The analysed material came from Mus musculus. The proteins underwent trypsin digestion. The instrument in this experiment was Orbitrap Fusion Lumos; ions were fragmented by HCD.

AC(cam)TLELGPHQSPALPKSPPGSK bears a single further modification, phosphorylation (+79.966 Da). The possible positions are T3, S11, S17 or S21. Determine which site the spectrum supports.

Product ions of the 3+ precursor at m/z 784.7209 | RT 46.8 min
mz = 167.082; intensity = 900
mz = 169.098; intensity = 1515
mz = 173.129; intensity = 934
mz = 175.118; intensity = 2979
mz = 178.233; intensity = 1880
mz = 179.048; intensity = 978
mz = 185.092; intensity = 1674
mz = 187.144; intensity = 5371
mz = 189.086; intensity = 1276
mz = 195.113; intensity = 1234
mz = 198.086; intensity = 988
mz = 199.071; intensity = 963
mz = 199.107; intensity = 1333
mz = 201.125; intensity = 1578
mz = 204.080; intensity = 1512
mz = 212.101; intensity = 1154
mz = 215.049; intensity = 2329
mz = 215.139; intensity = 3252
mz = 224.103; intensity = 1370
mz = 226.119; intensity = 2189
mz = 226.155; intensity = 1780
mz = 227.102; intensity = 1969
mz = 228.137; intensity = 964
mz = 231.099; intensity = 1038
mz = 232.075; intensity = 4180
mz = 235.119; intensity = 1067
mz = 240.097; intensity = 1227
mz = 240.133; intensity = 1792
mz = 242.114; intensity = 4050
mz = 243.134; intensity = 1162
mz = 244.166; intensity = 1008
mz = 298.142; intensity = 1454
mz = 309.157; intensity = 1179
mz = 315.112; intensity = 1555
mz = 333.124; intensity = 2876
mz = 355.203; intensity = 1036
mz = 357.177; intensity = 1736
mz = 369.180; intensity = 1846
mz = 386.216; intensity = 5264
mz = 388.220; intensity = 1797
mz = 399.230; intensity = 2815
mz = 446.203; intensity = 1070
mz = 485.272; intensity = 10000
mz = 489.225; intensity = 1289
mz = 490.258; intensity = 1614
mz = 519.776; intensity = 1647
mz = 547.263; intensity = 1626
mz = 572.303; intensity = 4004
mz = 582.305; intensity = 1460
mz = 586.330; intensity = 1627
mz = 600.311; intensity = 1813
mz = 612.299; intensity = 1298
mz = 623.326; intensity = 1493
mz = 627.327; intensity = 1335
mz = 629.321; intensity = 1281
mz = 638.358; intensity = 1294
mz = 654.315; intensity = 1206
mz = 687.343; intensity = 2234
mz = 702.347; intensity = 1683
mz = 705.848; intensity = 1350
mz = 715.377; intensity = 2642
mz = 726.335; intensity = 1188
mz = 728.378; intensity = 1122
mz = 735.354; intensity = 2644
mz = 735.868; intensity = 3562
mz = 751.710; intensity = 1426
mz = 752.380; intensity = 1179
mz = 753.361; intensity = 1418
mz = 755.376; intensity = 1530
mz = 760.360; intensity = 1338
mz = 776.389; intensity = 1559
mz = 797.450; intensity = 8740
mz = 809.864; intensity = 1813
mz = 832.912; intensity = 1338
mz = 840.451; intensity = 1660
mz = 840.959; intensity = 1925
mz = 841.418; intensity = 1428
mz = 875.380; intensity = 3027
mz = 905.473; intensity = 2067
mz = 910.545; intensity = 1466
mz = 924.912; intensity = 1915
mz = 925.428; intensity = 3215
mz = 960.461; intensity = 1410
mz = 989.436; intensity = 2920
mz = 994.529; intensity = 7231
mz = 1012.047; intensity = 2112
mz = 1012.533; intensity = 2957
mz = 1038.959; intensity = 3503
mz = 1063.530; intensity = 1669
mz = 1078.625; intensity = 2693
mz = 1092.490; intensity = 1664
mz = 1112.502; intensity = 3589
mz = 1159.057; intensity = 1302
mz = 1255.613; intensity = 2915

The modification sits at S11, so the peptide is AC(cam)TLELGPHQS(ph)PALPKSPPGSK. ion(s): y8^2 at 399.230, y6 at 572.303 and y8 at 797.450 | fits: S11 | does not fit: S17. Modification at S11 explains b3 at 333.124, y13^2 at 687.343 and y16^2 at 832.912; modification at T3 does not. What is seen for y5 at 485.272, y6 at 572.303 and y8 at 797.450 fits S11 and does not fit S21.

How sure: 0.99
Marked peaks:
- 388.22: y4
- 485.27: y5
- 572.30: y6
- 797.45: y8
- 399.23: y8^2
- 910.55: y9
- 1078.63: y11
- 687.34: y13^2
- 832.91: y16^2
- 232.08: b2
- 333.12: b3
- 446.20: b4
- 638.36: y13-H3PO4^2
- 1012.05: y20-H3PO4^2
- 315.11: b3-H2O
- 925.43: b17-H2O^2
- 204.08: a2
- 224.10: internal-PGS-H2O
- 242.11: internal-PGS